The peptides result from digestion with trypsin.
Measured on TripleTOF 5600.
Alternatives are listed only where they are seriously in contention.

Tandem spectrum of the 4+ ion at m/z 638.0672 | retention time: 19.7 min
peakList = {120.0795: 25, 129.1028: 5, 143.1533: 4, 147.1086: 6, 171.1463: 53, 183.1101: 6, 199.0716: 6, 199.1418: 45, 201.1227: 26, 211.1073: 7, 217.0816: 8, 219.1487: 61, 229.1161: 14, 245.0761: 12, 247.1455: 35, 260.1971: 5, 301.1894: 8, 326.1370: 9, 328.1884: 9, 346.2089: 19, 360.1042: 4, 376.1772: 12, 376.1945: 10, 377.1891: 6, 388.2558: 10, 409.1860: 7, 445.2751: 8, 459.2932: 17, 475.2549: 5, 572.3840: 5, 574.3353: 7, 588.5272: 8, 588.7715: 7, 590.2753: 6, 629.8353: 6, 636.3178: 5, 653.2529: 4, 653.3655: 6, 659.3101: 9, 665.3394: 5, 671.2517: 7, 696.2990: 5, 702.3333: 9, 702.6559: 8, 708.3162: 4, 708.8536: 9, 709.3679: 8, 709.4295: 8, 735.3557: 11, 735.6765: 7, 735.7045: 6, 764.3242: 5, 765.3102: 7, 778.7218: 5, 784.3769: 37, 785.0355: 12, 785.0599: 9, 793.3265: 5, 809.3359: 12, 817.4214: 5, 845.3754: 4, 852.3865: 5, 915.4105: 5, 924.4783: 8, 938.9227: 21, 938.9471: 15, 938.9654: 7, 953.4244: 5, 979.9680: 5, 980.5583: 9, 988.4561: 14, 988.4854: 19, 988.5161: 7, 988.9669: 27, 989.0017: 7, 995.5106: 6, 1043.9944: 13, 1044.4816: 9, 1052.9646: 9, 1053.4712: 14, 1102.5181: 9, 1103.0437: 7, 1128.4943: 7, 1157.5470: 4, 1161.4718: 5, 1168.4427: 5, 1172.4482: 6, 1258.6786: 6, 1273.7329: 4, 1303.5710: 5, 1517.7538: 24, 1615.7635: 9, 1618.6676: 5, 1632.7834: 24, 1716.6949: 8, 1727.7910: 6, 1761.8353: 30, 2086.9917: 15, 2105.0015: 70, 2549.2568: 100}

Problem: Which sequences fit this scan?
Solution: VVFVEVDEDTSAYDRDHIAGAIK (confidence 99%)

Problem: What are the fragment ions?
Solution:
m/z 260.1971: y2
m/z 388.2558: y4
m/z 459.2932: y5
m/z 572.3840: y6
m/z 709.4295: y7
m/z 980.5583: y9
m/z 1258.6786: y11
m/z 629.8353: y11++
m/z 665.3394: y12++
m/z 708.8536: y13++
m/z 1517.7538: y14
m/z 1632.7834: y15
m/z 1761.8353: y16
m/z 938.9471: y17++
m/z 988.4854: y18++
m/z 659.3101: y18+++
m/z 2105.0015: y19
m/z 702.3333: y19+++
m/z 1102.5181: y20++
m/z 735.3557: y20+++
m/z 784.3769: y21+++
m/z 199.1418: b2
m/z 346.2089: b3
m/z 445.2751: b4
m/z 129.1028: y1-H2O
m/z 1615.7635: y15-NH3
m/z 979.9680: y18-NH3++
m/z 2086.9917: y19-H2O
m/z 1043.9944: y19-H2O++
m/z 1044.4816: y19-NH3++
m/z 171.1463: a2
m/z 2549.2568: p
m/z 199.0716: int(DT-H2O)
m/z 201.1227: int(VE-CO)
m/z 211.1073: int(VE-H2O)
m/z 217.0816: int(DT)
m/z 219.1487: int(VF-CO)
m/z 229.1161: int(VE)
m/z 245.0761: int(DE)
m/z 247.1455: int(VF)
m/z 328.1884: int(VEV)
m/z 360.1042: int(DED)
m/z 475.2549: int(VFVE)
m/z 120.0795: imm. F

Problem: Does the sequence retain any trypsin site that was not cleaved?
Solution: 1, namely after R15.

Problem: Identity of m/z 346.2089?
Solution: m/z 346.2089 corresponds to b3, i.e. the first 3 residues (VVF), charge 1+.